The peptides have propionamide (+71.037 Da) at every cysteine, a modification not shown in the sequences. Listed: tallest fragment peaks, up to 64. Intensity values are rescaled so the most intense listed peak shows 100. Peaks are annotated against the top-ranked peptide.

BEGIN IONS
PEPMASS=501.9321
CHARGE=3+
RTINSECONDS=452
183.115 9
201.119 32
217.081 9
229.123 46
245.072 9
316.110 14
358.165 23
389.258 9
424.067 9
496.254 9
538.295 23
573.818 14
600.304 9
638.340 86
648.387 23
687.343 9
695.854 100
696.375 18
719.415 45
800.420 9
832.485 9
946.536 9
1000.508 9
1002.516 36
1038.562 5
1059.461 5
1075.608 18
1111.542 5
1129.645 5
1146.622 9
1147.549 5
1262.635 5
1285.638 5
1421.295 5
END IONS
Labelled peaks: 389.26 (y4), 648.39 (y6), 719.42 (y7), 946.54 (y9), 1075.61 (y10), 538.30 (y10^2+), 1146.62 (y11), 573.82 (y11^2+), 638.34 (y12^2+), 695.85 (y13^2+), 358.17 (b3), 687.34 (y13-NH3^2+), 496.25 (precursor-NH3^3+)
Peptide call: LDEAENLAMKGGKK
Match confidence: 99%
PTMs: none; Chemical formula: C63H110N18O22S; Calculated monoisotopic mass: 1502.7763 Da; Share of listed intensity explained: 60%; Backbone bonds with an ion: 8 of 13; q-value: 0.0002; Measured neutral mass: 1502.774 Da; Order not fixed by the main ion series: N6-L7, M9-K10, G11-K14

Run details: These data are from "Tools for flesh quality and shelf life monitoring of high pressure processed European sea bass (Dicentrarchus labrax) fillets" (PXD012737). The biological source of the sample is Dicentrarchus labrax. Sample conditions: run type: pooled QC. Digestion protease: trypsin. The spectra were recorded on TripleTOF 5600.